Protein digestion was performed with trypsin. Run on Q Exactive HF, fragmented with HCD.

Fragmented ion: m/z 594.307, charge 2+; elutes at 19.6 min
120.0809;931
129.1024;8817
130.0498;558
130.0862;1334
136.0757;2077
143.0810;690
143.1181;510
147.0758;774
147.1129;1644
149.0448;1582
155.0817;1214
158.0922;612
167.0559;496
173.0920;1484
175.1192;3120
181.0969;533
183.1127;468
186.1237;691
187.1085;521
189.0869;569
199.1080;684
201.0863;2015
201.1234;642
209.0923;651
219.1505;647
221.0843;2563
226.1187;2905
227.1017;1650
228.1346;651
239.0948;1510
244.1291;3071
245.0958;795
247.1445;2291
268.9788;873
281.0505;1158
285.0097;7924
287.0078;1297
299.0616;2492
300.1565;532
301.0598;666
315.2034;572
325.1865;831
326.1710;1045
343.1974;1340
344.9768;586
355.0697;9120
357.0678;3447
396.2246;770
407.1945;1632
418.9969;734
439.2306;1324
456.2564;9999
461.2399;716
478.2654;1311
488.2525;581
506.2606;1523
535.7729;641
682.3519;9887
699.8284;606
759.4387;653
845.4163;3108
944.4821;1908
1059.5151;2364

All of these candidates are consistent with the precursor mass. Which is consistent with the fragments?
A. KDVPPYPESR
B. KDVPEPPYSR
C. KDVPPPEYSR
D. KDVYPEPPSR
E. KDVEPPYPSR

Answer: D
The matched b and y ions number 7 for A, 6 for B, 6 for C, 9 for D and 6 for E.

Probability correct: 99%
Labelled peaks:
imm Y	136.08
y1-NH3	158.09
y1	175.12
b2-H2O	226.12
b2-NH3	227.10
b2	244.13
a3	315.20
b3-H2O	325.19
b3-NH3	326.17
b3	343.20
y4-NH3	439.23
y4	456.26
a4	478.27
b4-H2O	488.25
b4	506.26
y6	682.35
y7	845.42
y8	944.48
y9	1059.52